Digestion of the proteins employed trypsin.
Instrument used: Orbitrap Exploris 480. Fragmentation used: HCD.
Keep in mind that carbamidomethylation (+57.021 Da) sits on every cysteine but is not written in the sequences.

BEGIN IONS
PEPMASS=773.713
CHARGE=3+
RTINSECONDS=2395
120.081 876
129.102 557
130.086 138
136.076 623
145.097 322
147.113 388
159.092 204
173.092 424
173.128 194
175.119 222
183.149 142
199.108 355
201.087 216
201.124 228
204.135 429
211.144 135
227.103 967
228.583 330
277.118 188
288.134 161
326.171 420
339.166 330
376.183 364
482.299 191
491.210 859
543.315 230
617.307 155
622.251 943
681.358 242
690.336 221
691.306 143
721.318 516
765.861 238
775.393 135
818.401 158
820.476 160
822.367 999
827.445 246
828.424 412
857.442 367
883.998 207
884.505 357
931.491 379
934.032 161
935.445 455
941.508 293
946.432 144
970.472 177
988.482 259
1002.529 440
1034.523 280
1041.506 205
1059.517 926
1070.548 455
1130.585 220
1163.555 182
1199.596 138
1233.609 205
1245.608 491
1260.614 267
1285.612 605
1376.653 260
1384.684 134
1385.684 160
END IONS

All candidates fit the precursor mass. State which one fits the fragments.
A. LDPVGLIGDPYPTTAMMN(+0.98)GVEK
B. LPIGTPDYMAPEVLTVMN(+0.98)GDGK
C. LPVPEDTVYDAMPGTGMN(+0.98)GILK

The answer is B.

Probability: 0.99
Fragment annotation:
y1-H2O+	129.102
y1-NH3+	130.086
imm. Y	136.076
y1+	147.113
int. TV-CO	173.128
a2+	183.149
int. TP	199.108
int. TV	201.124
y2+	204.135
b2+	211.144
int. PE	227.103
int. PEV	326.171
y4+	376.183
b5+	482.299
y5+	491.210
y6+	622.251
y7+	721.318
y8+	822.367
b8+	857.442
y9+	935.445
b9-H2O+	970.472
b9+	988.482
y10+	1034.523
b10-H2O+	1041.506
b10+	1059.517
y11+	1163.555
y12+	1260.614
b12+	1285.612
b13+	1384.684
b13+ iso1	1385.684